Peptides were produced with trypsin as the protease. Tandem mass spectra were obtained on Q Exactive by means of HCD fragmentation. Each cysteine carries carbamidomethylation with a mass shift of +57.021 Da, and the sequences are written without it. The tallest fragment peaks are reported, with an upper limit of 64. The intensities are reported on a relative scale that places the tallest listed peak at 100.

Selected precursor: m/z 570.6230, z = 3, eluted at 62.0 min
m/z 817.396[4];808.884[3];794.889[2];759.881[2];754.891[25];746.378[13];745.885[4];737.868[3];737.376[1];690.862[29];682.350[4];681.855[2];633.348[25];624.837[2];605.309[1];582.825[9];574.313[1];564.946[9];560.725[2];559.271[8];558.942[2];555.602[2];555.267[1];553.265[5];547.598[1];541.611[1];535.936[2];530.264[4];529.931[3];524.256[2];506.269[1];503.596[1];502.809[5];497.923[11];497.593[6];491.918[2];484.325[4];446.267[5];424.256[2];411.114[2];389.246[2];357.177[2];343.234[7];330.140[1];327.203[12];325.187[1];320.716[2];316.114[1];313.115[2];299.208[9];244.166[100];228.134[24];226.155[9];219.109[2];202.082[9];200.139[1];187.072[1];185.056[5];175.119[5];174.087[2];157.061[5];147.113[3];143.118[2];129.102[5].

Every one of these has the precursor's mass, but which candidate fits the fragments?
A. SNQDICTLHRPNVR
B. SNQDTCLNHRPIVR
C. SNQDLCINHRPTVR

The answer is B.

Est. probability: 0.99
Fragment assignments:
- y1+, 175.12
- y4+, 484.33
- y5++, 320.72
- y6++, 389.25
- y7++, 446.27
- y8++, 502.81
- y9++, 582.83
- y10++, 633.35
- y11++, 690.86
- y12++, 754.89
- y12+++, 503.60
- y13+++, 541.61
- b2+, 202.08
- b3+, 330.14
- y9-NH3++, 574.31
- y10-NH3++, 624.84
- y11-H2O++, 681.86
- y11-NH3++, 682.35
- y12-H2O++, 745.89
- y12-NH3++, 746.38
- b2-NH3+, 185.06
- b3-NH3+, 313.12
- a2+, 174.09
- parent-NH3+++, 564.95